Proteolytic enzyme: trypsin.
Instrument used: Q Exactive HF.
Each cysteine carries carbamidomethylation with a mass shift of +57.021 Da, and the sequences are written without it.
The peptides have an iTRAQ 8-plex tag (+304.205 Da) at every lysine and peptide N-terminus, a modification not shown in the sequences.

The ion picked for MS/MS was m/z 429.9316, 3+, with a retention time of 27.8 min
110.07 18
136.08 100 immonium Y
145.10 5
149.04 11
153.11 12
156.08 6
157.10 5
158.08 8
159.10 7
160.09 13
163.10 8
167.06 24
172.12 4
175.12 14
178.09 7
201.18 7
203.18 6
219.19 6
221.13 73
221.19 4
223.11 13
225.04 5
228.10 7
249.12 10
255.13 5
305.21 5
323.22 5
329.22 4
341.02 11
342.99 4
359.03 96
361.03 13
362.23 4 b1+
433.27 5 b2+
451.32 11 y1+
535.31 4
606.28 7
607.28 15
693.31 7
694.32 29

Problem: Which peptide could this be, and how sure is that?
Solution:
  GAIGAYK	85%

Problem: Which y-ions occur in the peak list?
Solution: y1.